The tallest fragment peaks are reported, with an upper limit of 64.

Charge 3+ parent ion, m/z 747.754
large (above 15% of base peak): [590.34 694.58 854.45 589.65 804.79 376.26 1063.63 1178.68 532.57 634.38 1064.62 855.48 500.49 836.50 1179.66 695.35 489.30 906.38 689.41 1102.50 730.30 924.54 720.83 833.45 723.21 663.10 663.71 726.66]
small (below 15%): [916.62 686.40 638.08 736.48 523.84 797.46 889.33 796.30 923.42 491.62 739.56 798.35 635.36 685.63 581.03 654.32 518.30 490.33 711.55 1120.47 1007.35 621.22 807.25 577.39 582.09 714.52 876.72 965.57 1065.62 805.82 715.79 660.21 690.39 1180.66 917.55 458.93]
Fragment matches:
mz,ion
376.26,y1
490.33,y2
577.39,y3
634.38,y4
797.46,y5
854.45,y6
1178.68,y9
589.65,y9++
916.62,b6
458.93,b6++
1063.63,b7
638.08,b9++
694.58,b10++
723.21,b11++
804.79,b12++
833.45,b13++
876.72,b14++
836.50,y6-H2O
685.63,b10-H2O++
924.54,b15-H2O++
581.03,b8++ or y9-H2O++
635.36,y4 iso1
855.48,y6 iso1
917.55,b6 iso1
1064.62,b7 iso1
1179.66,y9 iso1
Assignment: FK[TMT6plex]GQILM[Oxidation]PNIGYGSNK[TMT6plex] [almost certain, 98%]
Formula: C96[13C]8H167N23[15N]2O27S; Monoisotopic mass: 2240.2393 Da; Neutral mass: 2240.240 Da

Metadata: Species sampled: Homo sapiens. Experimental condition: strain: SH-SY5Y; material: cell lysate; extract: streptavidin enrichment of probe-labelled proteins. The digest was prepared with trypsin. The instrument in this experiment was Orbitrap Fusion Lumos; ions were fragmented by CID. Fragment masses are of low resolution, good to about 0.5 m/z.